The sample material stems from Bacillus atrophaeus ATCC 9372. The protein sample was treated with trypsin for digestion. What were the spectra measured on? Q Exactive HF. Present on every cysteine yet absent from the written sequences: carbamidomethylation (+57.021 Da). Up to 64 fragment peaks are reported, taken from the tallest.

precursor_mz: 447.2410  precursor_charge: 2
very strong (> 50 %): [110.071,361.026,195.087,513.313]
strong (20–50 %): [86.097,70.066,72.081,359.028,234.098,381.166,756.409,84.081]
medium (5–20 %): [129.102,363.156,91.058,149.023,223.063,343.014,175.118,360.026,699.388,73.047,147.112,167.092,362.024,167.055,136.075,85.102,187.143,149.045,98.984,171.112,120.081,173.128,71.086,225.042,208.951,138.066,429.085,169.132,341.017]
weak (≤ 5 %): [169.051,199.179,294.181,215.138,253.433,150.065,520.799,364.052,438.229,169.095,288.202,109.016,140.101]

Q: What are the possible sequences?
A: HGWPAIGR (99%)

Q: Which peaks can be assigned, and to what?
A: 110.07 is immonium H | 195.09 is b2 | 513.31 is y5 | 86.10 is immonium L/I | 70.07 is immonium P | 381.17 is b3 | 756.41 is y7 | 363.16 is b3-H2O | 175.12 is y1 | 699.39 is y6 | 167.09 is a2 | 171.11 is int. IG | 438.23 is p-H2O^2 | 169.10 is int. PA